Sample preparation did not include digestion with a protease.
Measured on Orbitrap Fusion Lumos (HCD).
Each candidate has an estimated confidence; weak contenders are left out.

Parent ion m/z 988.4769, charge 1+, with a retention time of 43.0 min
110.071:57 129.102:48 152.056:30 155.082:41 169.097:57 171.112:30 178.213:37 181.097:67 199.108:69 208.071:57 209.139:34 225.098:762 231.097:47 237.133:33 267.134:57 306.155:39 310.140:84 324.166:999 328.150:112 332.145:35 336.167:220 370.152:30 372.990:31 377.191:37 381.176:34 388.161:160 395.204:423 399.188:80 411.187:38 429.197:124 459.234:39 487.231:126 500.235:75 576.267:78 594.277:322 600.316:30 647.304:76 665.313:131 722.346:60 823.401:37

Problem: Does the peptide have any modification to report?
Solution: No, none to report.

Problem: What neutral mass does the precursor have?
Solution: 987.470 Da, the result of (m/z minus 1.00728) times 1.

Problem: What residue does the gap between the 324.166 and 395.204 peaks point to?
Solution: Spacing 71.038 -> alanine (A), residue mass 71.037.

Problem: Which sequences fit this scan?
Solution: SHVAPTETF
Chance of being right: 99%

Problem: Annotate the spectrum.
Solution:
  110.071 Imm-H
  169.097 AP internal
  171.112 VA internal
  181.097 PT-H2O internal
  199.108 PT internal
  209.139 HV-CO internal
  225.098 b2
  231.097 TE internal
  237.133 HV internal
  267.134 y2
  310.140 PTE-H2O internal
  324.166 b3
  328.150 PTE internal
  332.145 TET internal
  377.191 b4-H2O
  395.204 b4
  399.188 APTE internal
  429.197 PTET internal
  576.267 y5-H2O
  594.277 y5
  647.304 y6-H2O
  665.313 y6
  722.346 b7
  823.401 b8

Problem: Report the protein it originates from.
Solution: Ceruloplasmin (CP, P00450), residues 507 to 515.